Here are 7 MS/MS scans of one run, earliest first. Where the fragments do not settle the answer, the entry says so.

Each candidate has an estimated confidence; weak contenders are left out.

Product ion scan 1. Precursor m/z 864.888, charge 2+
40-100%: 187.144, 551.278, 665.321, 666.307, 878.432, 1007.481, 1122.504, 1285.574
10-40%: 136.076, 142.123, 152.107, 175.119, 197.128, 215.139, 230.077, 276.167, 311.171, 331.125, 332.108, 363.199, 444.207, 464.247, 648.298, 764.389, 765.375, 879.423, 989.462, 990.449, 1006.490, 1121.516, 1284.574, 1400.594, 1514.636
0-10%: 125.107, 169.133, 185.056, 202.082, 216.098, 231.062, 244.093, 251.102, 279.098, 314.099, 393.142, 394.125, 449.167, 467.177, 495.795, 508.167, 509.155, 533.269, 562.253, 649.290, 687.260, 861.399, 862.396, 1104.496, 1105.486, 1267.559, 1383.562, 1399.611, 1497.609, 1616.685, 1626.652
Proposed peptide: LTNDYDQNVN[+0.9840]STSTR
Reliability: 70%
Close rivals: LTNDYDQN[+0.9840]VNSTSTR (prob. 15%); LTNDYDQ[+0.9840]NVNSTSTR (prob. 10%)
Matched peaks under the best match: 175.119 y1+, 276.167 y2+, 363.199 y3+, 464.247 y4+, 551.278 y5+, 666.307 y6+, 765.375 y7+, 879.423 y8+, 1007.481 y9+, 1122.504 y10+, 1285.574 y11+, 1400.594 y12+, 1514.636 y13+, 215.139 b2+, 444.207 b4+, 533.269 y5-H2O+, 648.298 y6-H2O+, 861.399 y8-H2O+, 862.396 y8-NH3+, 989.462 y9-H2O+, 990.449 y9-NH3+, 1104.496 y10-H2O+, 1105.486 y10-NH3+, 1267.559 y11-H2O+, 1383.562 y12-NH3+, 1497.609 y13-NH3+, 197.128 b2-H2O+, 311.171 b3-H2O+, 187.144 a2+, 202.082 int. ND-CO, 216.098 int. TN, 230.077 int. ND, 244.093 int. DQ, 251.102 int. DY-CO, 279.098 int. DY, 331.125 int. TND, 393.142 int. NDY, 394.125 int. DYD, 508.167 int. NDYD, 136.076 immonium Y

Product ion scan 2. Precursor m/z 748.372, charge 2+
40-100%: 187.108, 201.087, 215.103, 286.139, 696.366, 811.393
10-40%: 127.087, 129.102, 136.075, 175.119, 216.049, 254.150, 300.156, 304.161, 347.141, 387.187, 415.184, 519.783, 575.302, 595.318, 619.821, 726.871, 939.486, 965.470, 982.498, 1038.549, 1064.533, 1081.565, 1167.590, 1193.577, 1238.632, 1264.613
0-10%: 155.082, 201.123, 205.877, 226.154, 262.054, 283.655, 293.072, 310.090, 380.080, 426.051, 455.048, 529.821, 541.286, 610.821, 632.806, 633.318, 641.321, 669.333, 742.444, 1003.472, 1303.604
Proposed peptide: DVAEVK[+43.0058]DTYKER
Reliability: 90%
PTMs: carbamylation on K6 | Chemical formula: C63H102N18O24 | Calculated monoisotopic mass: 1494.7314 Da | Cleavages seen: 9 of 11 | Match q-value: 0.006
Matched peaks: 175.119 y1+, 304.161 y2+, 595.318 y4+, 696.366 y5+, 811.393 y6+, 982.498 y7+, 1081.565 y8+, 541.286 y8++, 641.321 y10++, 215.103 b2+, 286.139 b3+, 415.184 b4+, 965.470 y7-NH3+, 1064.533 y8-NH3+, 1193.577 y9-NH3+, 1264.613 y10-NH3+, 632.806 y10-NH3++, 1303.604 b11-H2O+, 187.108 a2+, 387.187 a4+, 201.087 int. AE, 300.156 int. VAE, 136.075 immonium Y

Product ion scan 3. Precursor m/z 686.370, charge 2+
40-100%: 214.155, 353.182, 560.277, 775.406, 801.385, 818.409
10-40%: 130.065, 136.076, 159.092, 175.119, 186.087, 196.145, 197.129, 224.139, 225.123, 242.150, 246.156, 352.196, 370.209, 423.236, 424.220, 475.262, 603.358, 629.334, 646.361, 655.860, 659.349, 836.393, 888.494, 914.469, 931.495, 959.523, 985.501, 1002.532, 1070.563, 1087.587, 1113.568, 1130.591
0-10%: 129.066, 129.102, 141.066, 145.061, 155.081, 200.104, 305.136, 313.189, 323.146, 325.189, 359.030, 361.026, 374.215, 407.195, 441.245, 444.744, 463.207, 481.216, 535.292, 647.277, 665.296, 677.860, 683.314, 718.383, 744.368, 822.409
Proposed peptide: QLQALGDK[+43.0058]TQAR
Reliability: 85%
Close rivals: none of these (prob. 15%)
PTMs: carbamylation on K8 | Chemical formula: C56H98N20O20 | Calculated monoisotopic mass: 1370.7266 Da | Cleavages seen: 9 of 11 | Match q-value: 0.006
Matched peaks: 175.119 y1+, 246.156 y2+, 374.215 y3+, 475.262 y4+, 646.361 y5+, 818.409 y7+, 931.495 y8+, 1002.532 y9+, 1130.591 y10+, 242.150 b2+, 370.209 b3+, 441.245 b4+, 629.334 y5-NH3+, 744.368 y6-NH3+, 801.385 y7-NH3+, 914.469 y8-NH3+, 985.501 y9-NH3+, 1113.568 y10-NH3+, 224.139 b2-H2O+, 225.123 b2-NH3+, 352.196 b3-H2O+, 353.182 b3-NH3+, 423.236 b4-H2O+, 424.220 b4-NH3+, 214.155 a2+, 677.860 precursor-NH3++, 200.104 int. QA, 313.189 int. LQA

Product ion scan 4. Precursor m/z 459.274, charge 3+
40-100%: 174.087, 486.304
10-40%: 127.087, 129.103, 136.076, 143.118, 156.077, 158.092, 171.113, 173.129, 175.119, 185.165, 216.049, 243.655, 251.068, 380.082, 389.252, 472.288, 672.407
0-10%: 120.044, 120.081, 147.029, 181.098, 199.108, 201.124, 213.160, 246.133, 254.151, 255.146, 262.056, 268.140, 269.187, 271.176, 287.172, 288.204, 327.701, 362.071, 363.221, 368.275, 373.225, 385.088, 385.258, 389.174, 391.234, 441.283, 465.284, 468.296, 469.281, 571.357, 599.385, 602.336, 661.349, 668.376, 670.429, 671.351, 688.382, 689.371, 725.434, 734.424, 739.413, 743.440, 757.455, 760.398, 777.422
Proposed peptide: KYVGK[+43.0058]SAIPTIR
Reliability: 90%
PTMs: carbamylation on K5 | Chemical formula: C62H106N18O17 | Calculated monoisotopic mass: 1374.7983 Da | Cleavages seen: 8 of 11 | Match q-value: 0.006
Matched peaks: 175.119 y1+, 288.204 y2+, 389.252 y3+, 486.304 y4+, 243.655 y4++, 599.385 y5+, 670.429 y6+, 757.455 y7+, 391.234 b3+, 777.422 b7+, 158.092 y1-NH3+, 271.176 y2-NH3+, 468.296 y4-H2O+, 469.281 y4-NH3+, 373.225 b3-H2O+, 602.336 b5-NH3+, 688.382 b6-H2O+, 689.371 b6-NH3+, 760.398 b7-NH3+, 136.076 immonium Y

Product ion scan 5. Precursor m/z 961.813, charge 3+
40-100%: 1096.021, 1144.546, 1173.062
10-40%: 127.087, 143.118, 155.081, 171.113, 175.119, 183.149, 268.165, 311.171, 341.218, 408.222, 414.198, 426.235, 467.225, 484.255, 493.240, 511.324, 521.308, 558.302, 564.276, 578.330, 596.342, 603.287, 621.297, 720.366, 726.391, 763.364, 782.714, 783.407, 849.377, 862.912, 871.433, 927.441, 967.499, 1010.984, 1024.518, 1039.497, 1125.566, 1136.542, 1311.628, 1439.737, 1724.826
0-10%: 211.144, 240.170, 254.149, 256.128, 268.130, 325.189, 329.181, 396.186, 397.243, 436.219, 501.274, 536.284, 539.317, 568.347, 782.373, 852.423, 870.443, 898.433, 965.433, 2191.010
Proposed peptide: unassigned

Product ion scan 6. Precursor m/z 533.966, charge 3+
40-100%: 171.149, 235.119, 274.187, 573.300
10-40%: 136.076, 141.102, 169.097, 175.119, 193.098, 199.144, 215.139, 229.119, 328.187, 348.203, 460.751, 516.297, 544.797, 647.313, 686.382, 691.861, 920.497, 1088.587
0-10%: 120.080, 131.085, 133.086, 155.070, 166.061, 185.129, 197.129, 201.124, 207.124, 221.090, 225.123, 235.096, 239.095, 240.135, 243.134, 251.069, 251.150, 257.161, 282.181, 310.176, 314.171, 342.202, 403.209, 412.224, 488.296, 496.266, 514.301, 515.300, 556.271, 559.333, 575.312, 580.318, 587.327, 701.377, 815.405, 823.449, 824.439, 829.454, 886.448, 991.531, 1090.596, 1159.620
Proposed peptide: VVEIAPAPHLPSDVR
Reliability: 99%
PTMs: none | Chemical formula: C72H118N20O21 | Calculated monoisotopic mass: 1598.8780 Da | Cleavages seen: 11 of 14 | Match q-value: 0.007 | Termini: one end was not made by the enzyme
Matched peaks: 175.119 y1+, 274.187 y2+, 573.300 y5+, 686.382 y6+, 823.449 y7+, 412.224 y7++, 920.497 y8+, 460.751 y8++, 991.531 y9+, 496.266 y9++, 1088.587 y10+, 544.797 y10++, 1159.620 y11+, 580.318 y11++, 701.377 y13++, 199.144 b2+, 328.187 b3+, 514.301 b10++, 257.161 y2-NH3+, 556.271 y5-NH3+, 310.176 b3-H2O+, 171.149 a2+, 141.102 int. AP-CO, 169.097 int. AP, 185.129 int. IA, 201.124 int. VE-CO, 207.124 int. PH-CO, 215.139 int. EI-CO, 225.123 int. EI-H2O, 229.119 int. VE, 235.119 int. PH, 240.135 int. APA, 243.134 int. EI, 251.150 int. HL, 282.181 int. IAP, 314.171 int. EIA, 342.202 int. VEI, 348.203 int. PHL, 403.209 int. PAPH, 516.297 int. PAPHL, 647.313 int. PHLPSD

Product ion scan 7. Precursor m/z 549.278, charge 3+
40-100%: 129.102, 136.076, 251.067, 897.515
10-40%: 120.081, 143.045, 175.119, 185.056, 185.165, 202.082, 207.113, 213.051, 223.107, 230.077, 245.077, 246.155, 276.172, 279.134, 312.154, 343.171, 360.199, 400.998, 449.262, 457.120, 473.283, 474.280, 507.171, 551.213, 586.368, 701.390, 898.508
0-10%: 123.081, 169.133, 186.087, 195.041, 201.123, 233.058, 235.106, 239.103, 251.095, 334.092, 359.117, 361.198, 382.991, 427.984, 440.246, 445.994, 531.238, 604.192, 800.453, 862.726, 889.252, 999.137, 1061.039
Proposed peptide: DNEDFKPVDLINAR
Reliability: 99%
PTMs: none | Chemical formula: C71H112N20O25 | Calculated monoisotopic mass: 1644.8107 Da | Cleavages seen: 10 of 13 | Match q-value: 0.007
Matched peaks: 175.119 y1+, 246.155 y2+, 360.199 y3+, 473.283 y4+, 586.368 y5+, 701.390 y6+, 800.453 y7+, 897.515 y8+, 449.262 y8++, 230.077 b2+, 359.117 b3+, 343.171 y3-NH3+, 213.051 b2-NH3+, 457.120 b4-NH3+, 604.192 b5-NH3+, 202.082 a2+, 312.154 int. PVD, 120.081 immonium F

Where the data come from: Photoaffinity probe (7.5 µM) labelling with UV crosslinking, then click chemistry to biotin-TAMRA. Streptavidin enrichment with on-bead trypsin/Lys-C digestion, or in-gel digestion. Nano-LC on a 50 cm C18 column, DDA on Q Exactive Plus/HF. Proteins were proteolysed with trypsin.